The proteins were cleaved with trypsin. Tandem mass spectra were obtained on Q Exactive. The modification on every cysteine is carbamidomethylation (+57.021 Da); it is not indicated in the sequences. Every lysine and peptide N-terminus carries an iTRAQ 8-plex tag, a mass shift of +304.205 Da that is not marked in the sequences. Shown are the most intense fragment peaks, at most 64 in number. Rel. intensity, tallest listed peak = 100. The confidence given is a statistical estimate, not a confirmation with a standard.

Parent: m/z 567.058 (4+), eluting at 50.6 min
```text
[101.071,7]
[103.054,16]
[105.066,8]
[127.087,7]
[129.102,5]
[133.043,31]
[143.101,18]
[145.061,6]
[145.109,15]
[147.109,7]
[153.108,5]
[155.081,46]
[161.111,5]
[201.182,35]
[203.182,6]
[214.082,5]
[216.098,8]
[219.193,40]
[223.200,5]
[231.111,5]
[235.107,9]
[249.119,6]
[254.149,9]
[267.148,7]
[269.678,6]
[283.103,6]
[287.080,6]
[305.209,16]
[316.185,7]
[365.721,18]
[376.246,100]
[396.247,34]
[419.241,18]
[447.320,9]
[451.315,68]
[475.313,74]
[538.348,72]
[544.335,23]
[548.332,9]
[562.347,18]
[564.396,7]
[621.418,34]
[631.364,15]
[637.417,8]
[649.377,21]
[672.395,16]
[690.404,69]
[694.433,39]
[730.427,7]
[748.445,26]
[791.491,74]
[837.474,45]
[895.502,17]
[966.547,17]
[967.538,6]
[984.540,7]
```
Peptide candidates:
1) AVSQFFSGSCVPGVSK [99%]
Calculated mass: 2264.2085 Da
Share of listed intensity explained: 67%
Order not shown by the fragments: S7-V11
Fragment ions:
- 101.071: Q immonium
- 127.087: PG-CO internal
- 133.043: C(cam) immonium
- 145.061: SG internal
- 155.081: PG internal
- 216.098: SQ internal
- 235.107: FS internal
- 254.149: VPG internal
- 269.678: y2++
- 305.209: cleaved tag
- 376.246: b1+
- 396.247: y5++
- 447.320: a2+
- 451.315: y1+
- 475.313: b2+
- 538.348: y2+
- 544.335: b3-H2O+
- 562.347: b3+
- 637.417: y3+
- 672.395: b4-H2O+
- 690.404: b4+
- 694.433: y4+
- 791.491: y5+
- 837.474: b5+
- 984.540: b6+